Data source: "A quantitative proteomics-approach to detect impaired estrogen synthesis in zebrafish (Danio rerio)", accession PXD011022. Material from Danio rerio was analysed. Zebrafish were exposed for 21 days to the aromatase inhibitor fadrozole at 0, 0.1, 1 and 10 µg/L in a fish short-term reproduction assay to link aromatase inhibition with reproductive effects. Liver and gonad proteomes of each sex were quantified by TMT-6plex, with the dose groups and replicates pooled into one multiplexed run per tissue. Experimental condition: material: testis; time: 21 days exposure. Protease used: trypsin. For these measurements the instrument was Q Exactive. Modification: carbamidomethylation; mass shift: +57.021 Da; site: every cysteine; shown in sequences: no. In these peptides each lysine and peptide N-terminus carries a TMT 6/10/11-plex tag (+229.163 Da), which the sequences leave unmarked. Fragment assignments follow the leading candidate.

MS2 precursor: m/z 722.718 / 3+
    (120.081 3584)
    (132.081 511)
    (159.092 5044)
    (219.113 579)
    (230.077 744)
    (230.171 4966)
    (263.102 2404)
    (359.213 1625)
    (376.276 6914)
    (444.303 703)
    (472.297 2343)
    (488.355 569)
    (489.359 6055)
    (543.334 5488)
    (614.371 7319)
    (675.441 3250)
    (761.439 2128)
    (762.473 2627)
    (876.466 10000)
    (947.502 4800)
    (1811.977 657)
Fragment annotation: 120.081 imm F, 159.092 imm W, 219.113 int. AF, 230.077 int. ND, 230.171 intact tag, 263.102 int. FD, 359.213 b1, 376.276 y1, 444.303 a2, 472.297 b2, 489.359 y2, 543.334 b3, 614.371 b4, 675.441 y3, 761.439 b5, 762.473 y4, 876.466 b6, 947.502 b7
Top candidate: EIAAFDAVNDESWLK
ID confidence: confident, 99%
Modifications: only the fixed ones
Chemical formula: C93[13C]8H154N20[15N]2O30
Intensity explained: 98%
Protein match: Malate dehydrogenase (mdh1aa, A0A8M1P861)
Organism: Danio rerio
Residues the ladder does not order: V8-E11